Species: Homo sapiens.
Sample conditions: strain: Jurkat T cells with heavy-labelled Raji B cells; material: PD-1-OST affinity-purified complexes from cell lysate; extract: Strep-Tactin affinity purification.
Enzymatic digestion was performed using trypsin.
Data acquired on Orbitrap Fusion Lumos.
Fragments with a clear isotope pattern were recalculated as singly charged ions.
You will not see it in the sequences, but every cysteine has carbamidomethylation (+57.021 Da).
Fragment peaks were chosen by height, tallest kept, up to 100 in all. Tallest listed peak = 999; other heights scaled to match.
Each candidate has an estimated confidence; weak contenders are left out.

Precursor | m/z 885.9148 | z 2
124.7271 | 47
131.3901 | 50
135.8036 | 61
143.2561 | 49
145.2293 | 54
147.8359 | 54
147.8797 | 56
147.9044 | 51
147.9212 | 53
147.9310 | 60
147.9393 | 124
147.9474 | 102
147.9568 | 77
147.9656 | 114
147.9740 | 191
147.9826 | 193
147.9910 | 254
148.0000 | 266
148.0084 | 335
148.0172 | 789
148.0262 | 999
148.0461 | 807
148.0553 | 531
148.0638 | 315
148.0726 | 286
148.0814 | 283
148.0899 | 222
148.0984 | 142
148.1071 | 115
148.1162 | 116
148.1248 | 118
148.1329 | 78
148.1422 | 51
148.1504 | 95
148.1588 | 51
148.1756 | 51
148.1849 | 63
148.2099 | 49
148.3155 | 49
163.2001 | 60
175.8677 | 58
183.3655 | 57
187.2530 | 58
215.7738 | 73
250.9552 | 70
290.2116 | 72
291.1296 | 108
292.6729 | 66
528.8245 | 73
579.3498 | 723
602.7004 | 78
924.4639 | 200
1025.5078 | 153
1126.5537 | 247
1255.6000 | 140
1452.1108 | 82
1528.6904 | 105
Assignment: LEGSEETTCANPPSLR[+10.0083]
Est. probability: 90%
Modified residues: a heavy SILAC label on R16
Elemental formula: C65[13C]6H117N17[15N]4O29S
Calculated mass: 1769.8129 Da
Precursor error: +1.2 ppm
From protein: CD180 antigen (CD180, Q99467)
Residues: 599-614
Residues whose order the peaks leave open: L1-E2, G3-E5, C9-N11, P12-R16
Fragment matches:
m/z 579.3498: y5
m/z 924.4639: y8
m/z 1025.5078: y9
m/z 1126.5537: y10
m/z 1255.6000: y11
m/z 1528.6904: y14